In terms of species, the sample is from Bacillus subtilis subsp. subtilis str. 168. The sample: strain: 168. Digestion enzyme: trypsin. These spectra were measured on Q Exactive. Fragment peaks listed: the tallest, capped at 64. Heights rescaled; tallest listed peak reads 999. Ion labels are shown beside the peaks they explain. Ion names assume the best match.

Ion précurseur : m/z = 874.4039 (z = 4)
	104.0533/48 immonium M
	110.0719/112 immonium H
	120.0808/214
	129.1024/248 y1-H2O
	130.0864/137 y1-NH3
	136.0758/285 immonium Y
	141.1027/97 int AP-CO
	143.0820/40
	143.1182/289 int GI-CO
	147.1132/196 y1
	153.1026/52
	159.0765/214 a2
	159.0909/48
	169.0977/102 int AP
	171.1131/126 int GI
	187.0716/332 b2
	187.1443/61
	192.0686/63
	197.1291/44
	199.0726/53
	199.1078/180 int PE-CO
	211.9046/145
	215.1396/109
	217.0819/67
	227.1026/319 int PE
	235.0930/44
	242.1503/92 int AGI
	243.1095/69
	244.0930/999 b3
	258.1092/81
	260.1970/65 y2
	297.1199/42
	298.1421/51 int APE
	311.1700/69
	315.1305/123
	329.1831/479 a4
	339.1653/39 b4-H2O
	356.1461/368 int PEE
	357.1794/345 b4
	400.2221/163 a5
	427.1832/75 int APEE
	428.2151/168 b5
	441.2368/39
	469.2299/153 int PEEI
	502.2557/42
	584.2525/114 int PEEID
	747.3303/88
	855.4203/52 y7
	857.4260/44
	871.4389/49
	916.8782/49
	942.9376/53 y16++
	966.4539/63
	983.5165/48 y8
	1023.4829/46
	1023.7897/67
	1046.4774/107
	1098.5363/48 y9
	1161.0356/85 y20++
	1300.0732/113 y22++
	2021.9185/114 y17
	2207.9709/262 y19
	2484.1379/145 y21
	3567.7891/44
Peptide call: DAGIAPEEIDYIN(+0.98)AHGTSTYYNDKYETMAIK, 90%
Molecular formula: C154H228N36O55S
Calculated mass: 3493.5871 Da
Matched intensity: 77%
Cleavages seen: 15 of 30
Protein's organism: Bacillus subtilis
Neutral mass: 3493.586 Da
Residues the ladder does not order: D1-A2, P6-I9, N13-A14, G16-N22, Y25-A29